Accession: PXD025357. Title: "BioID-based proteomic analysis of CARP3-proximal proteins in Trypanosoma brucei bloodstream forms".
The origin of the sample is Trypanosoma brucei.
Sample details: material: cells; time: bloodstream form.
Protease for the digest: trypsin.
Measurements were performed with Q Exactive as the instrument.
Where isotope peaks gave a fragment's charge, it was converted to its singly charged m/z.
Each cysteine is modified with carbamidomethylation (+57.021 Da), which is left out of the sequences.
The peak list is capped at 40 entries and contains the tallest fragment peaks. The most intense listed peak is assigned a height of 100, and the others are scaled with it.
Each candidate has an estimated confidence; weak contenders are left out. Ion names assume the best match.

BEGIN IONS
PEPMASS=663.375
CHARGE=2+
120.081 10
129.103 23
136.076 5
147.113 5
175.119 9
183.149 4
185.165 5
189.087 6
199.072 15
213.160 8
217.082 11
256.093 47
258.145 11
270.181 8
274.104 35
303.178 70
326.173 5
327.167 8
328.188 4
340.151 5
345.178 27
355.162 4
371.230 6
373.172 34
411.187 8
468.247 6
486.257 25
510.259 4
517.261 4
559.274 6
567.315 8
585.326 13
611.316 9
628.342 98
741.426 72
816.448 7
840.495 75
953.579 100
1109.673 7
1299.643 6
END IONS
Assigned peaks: 175.119 is y1 +R | 303.178 is y2 +Q | 628.342 is y5 +PLD | 741.426 is y6 +I | 840.495 is y7 +V | 953.579 is y8 +L | 1109.673 is y10 +GV | 217.082 is b2 +DT | 274.104 is b3 +G | 373.172 is b4 +V | 486.257 is b5 +L | 585.326 is b6 +V | 611.316 is y5-NH3 | 199.072 is b2-H2O | 256.093 is b3-H2O | 355.162 is b4-H2O | 468.247 is b5-H2O | 567.315 is b6-H2O | 189.087 is a2 | 345.178 is a4 | 185.165 is VL-CO internal | 213.160 is VL internal | 258.145 is TGV internal | 270.181 is GVL internal | 326.173 is PLD internal | 371.230 is TGVL internal
Assignment: DTGVLVIPLDQR
Probability: 0.99
Molecular formula: C58H100N16O19
Calculated mass: 1324.7351 Da
Explained intensity: 88%
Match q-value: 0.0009
Organism: Trypanosoma brucei
Peptide ends: one end was not made by the enzyme